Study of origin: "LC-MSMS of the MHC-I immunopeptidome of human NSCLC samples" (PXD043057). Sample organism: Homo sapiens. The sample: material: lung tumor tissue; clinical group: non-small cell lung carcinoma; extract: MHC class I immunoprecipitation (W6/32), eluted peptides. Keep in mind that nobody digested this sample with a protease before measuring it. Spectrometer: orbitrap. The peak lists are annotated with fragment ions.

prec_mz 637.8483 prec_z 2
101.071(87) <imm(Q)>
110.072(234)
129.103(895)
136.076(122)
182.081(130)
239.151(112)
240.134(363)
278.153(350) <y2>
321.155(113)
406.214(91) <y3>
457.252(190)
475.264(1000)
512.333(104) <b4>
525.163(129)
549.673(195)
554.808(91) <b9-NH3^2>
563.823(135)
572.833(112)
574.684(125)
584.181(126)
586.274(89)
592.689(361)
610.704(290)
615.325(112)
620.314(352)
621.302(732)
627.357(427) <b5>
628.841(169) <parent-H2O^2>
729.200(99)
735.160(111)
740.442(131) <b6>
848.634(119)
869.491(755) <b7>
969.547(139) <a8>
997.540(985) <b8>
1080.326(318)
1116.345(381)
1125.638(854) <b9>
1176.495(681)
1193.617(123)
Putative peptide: KRVQDLEQKM, probability 0.99
Mods: none
Elemental formula: C53H95N17O17S
Calculated mass: 1273.6813 Da
Matched intensity: 35%
Bond coverage: 6 of 9
From protein: Signal transducer and activator of transcription 3 (STAT3, P40763)
Location: 153-162
Species: Homo sapiens
Measured neutral mass: 1273.682 Da
Order not shown by the fragments: K1-Q4